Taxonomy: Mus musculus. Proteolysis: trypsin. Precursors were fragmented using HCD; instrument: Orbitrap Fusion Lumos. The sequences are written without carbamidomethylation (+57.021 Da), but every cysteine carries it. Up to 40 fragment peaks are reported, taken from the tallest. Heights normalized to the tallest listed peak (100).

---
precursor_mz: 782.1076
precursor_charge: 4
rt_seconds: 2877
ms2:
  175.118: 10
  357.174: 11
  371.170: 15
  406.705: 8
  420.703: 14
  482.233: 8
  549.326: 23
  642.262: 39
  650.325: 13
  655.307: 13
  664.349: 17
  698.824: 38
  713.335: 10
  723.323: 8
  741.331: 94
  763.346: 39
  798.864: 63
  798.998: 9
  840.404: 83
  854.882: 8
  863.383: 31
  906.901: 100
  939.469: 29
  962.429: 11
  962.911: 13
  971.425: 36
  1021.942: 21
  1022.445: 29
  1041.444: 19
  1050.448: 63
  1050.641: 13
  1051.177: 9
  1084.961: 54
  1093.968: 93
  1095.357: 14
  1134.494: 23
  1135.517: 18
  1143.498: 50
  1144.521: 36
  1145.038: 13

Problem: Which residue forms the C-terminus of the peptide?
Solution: It is arginine (R).

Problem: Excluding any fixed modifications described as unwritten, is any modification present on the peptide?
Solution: The answer is no.

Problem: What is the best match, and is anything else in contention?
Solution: VSHSACVVVSGTESEAESSSGGELDDAFRR
Est. probability: 0.99

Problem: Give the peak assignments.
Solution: y1+ (175.118), internal-GGEL (357.174), b7++ (371.170), b8++ (420.703), b5+ (482.233), y4+ (549.326), b6+ (642.262), y12++ (655.307), y5+ (664.349), y13++ (698.824), a7+ (713.335), b7-H2O+ (723.323), b7+ (741.331), y14++ (763.346), y15++ (798.864), b8+ (840.404), y16++ (863.383), y17++ (906.901), b9+ (939.469), y18-NH3++ (962.911), y18++ (971.425), y19++ (1021.942), y19++ isotope (1022.445), y20-H2O++ (1041.444), y20++ (1050.448), y21-H2O++ (1084.961), y21++ (1093.968), y22-H2O++ (1134.494), y22++ (1143.498)